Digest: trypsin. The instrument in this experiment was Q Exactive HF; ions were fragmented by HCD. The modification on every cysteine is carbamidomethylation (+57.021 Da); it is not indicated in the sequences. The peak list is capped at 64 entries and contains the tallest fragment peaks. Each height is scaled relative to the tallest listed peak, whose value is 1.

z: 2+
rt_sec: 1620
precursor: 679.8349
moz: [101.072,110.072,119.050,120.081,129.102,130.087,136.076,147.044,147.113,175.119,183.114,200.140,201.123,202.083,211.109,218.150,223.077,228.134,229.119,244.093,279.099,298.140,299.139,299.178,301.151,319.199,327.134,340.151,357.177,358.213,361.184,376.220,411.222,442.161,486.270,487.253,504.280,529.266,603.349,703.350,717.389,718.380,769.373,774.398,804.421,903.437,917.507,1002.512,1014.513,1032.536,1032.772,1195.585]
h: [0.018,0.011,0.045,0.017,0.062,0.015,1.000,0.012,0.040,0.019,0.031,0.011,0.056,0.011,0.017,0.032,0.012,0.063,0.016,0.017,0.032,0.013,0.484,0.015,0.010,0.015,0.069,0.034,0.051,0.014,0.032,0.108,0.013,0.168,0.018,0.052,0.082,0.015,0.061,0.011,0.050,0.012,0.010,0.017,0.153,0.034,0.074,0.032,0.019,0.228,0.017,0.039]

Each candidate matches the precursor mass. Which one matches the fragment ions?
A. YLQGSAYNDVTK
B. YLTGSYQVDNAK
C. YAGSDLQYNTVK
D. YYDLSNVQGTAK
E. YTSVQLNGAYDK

Selected: D, YYDLSNVQGTAK. In terms of matched b and y ions, the counts are 2 for A, 3 for B, 2 for C, 13 for D and 2 for E.

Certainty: confident, 99%
Assignments: y1+ (147.113), y2+ (218.150), y3+ (319.199), y4+ (376.220), y5+ (504.280), y6+ (603.349), y7+ (717.389), y8+ (804.421), y9+ (917.507), y10+ (1032.536), y11+ (1195.585), b2+ (327.134), b3+ (442.161), y1-H2O+ (129.102), y1-NH3+ (130.087), y2-H2O+ (200.140), y2-NH3+ (201.123), y4-H2O+ (358.213), y5-H2O+ (486.270), y5-NH3+ (487.253), y10-H2O+ (1014.513), a2+ (299.139), int. SN (202.083), int. VQ (228.134), int. DL (229.119), int. YD (279.099), int. SNV (301.151), imm Q (101.072), imm Y (136.076)